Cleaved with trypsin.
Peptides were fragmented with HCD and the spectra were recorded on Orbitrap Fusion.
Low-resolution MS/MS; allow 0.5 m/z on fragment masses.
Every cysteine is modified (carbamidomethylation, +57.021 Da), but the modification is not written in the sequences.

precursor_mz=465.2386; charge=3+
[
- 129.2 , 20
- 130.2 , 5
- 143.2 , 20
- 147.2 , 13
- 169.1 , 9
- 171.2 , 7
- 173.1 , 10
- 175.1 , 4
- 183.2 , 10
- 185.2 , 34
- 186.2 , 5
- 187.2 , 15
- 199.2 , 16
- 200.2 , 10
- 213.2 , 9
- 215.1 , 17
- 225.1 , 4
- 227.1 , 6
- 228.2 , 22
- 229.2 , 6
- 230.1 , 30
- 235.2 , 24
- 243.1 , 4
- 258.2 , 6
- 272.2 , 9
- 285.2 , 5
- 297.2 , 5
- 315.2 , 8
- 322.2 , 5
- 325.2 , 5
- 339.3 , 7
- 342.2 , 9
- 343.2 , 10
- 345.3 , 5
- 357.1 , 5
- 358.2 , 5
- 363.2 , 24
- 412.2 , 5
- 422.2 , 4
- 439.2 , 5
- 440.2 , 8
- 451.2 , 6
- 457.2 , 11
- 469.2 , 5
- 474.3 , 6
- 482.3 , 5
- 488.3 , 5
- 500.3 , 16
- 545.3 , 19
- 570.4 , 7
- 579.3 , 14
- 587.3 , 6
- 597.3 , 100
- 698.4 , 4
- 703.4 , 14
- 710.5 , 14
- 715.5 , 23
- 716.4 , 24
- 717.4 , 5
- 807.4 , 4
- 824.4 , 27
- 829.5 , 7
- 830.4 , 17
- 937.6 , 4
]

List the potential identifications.
GAVDGGLNIPHSEK (prob. 99%)

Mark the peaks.
597.3 [y5] | 824.4 [y7] | 363.2 [y3] | 228.2 [b3] | 129.2 [b2] | 500.3 [y4] | 579.3 [y5-H2O] | 710.5 [y6] | 147.2 [y1] | 457.2 [b6] | 343.2 [b4] | 315.2 [a4] | 570.4 [b7] | 258.2 [y2-H2O] | 482.3 [y4-H2O] | 469.2 [y8^2] | 325.2 [b4-H2O] | 807.4 [y7-NH3] | 937.6 [y8]

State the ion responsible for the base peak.
Peak at m/z 597.3, assigned y5: the last 5 residues (PHSEK), charge 1+.

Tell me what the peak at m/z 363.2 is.
The peak at m/z 363.2 is the ion y3, which here means the last 3 residues (SEK), charge 1+.

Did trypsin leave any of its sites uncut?
No.